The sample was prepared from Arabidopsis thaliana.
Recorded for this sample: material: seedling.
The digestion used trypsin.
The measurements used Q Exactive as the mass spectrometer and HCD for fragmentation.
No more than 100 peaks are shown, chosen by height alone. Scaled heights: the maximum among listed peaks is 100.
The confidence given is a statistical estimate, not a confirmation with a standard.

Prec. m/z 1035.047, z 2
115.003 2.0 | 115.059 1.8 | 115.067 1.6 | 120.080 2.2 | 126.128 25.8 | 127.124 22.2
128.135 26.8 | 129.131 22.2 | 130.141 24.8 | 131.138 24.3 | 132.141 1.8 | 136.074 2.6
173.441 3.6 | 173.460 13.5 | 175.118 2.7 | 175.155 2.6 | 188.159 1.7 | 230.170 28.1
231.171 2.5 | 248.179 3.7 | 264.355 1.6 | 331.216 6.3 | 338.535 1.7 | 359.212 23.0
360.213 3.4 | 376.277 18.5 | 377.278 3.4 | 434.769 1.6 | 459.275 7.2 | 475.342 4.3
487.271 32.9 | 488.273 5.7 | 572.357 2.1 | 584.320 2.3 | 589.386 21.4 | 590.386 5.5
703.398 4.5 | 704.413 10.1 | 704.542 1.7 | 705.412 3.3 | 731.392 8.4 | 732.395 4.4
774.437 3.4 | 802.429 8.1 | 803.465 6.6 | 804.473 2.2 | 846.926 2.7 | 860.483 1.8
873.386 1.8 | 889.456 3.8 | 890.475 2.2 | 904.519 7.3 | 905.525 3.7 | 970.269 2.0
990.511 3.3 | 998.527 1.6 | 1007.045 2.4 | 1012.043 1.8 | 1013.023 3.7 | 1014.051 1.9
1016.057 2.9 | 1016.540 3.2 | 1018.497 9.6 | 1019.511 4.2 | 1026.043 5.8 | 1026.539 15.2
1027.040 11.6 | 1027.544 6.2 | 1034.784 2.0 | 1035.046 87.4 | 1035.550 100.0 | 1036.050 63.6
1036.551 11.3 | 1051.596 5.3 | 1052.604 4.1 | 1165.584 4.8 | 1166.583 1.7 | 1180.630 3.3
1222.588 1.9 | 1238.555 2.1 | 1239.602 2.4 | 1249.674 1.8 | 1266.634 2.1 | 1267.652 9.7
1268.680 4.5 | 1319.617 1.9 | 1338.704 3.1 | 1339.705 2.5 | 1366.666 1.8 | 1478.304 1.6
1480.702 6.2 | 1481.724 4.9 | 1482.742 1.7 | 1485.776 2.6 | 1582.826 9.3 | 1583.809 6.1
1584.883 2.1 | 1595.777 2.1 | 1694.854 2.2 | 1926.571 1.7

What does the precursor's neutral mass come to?
2068.079 Da, found by subtracting 1.00728 from the m/z and multiplying the difference by 2.

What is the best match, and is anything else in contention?
[TMT6plex]-EQPFASEFTVDNVK[TMT6plex]
Est. probability: 99%

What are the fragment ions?
ion	m/z
y1+	376.28
y2+	475.34
y3+	589.39
y4+	704.41
y5+	803.47
y6+	904.52
y7+	1051.60
y8+	1180.63
y9+	1267.65
y10+	1338.70
y11+	1485.78
y12+	1582.83
b1+	359.21
b2+	487.27
b3+	584.32
b4+	731.39
b5+	802.43
b6+	889.46
b7+	1018.50
b8+	1165.58
b9+	1266.63
b11+	1480.70
y3-NH3+	572.36
y9-H2O+	1249.67
y13-H2O++	846.93
a1+	331.22
a2+	459.28
a4+	703.40
a5+	774.44
a7+	990.51
p-H2O++	1026.04
p-NH3++	1026.54
p++	1035.05
immonium F	120.08
tag ion	230.17
reporter	126.13
reporter	127.12
reporter	128.14
reporter	129.13
reporter	130.14
reporter	131.14
reporter M+1	132.14
tag ion M+1	231.17
b1+ M+1	360.21
y1+ M+1	377.28
b2+ M+1	488.27
y3+ M+1	590.39
y4+ M+1	705.41
b4+ M+1	732.40
y5+ M+1	804.47
y6+ M+1	905.53
p-NH3++ M+1	1027.04
p-NH3++ M+2	1027.54
p++ M+1	1035.55
p++ M+2	1036.05
p++ M+3	1036.55
y7+ M+1	1052.60
b8+ M+1	1166.58
y10+ M+1	1339.71

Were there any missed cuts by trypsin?
None present.

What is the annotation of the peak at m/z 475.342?
Assignment for m/z 475.342: y2+, i.e. the last 2 residues (VK), charge 1+.